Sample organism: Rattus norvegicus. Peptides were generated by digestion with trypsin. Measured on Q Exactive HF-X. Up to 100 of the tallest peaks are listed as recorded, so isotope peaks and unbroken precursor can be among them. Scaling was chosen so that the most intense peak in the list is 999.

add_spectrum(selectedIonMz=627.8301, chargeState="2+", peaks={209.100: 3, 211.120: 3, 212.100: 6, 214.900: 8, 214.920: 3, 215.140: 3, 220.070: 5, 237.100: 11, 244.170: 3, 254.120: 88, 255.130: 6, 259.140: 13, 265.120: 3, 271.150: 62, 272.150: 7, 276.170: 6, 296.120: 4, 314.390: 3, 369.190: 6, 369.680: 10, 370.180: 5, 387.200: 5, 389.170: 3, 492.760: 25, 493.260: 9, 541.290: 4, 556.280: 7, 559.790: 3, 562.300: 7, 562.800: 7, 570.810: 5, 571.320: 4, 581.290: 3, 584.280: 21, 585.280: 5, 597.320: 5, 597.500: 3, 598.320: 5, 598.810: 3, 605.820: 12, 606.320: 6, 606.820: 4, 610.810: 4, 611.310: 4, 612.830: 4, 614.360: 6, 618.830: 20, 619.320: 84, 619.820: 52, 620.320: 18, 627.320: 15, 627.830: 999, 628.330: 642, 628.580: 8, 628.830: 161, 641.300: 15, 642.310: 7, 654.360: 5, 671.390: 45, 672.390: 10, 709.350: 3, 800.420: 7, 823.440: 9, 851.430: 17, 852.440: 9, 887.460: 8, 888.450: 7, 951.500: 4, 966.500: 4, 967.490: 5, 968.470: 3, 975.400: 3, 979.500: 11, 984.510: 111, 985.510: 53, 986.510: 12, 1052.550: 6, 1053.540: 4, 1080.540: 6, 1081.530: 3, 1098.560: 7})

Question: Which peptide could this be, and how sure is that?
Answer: NRPSEGPLQTR
How sure: confident

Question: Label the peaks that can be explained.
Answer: 276.17 y2, 614.36 y5, 671.39 y6, 800.42 y7, 887.46 y8, 984.51 y9, 492.76 y9^2+, 570.81 y10^2+, 271.15 b2, 584.28 b5, 641.30 b6, 369.68 b7^2+, 851.43 b8, 979.50 b9, 1080.54 b10, 259.14 y2-NH3, 387.20 y3-NH3, 654.36 y6-NH3, 966.50 y9-H2O, 967.49 y9-NH3, 562.30 y10-NH3^2+, 254.12 b2-NH3, 556.28 a5, 823.44 a8, 951.50 a9, 1052.55 a10, 618.83 p-H2O^2+, 619.32 p-NH3^2+, 627.83 p^2+, 581.29 internal PSEGPL, 370.18 b7^2+ iso1, 493.26 y9^2+ iso1, 562.80 y10-NH3^2+ iso1, 585.28 b5 iso1, 619.82 p-NH3^2+ iso1, 620.32 p-NH3^2+ iso2, 628.33 p^2+ iso1, 628.83 p^2+ iso2, 672.39 y6 iso1, 852.44 b8 iso1, 985.51 y9 iso1, 986.51 y9 iso2

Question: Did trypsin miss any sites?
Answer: No, none.

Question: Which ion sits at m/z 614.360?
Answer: m/z 614.360, ion y5, the last 5 residues (PLQTR), charge 1+.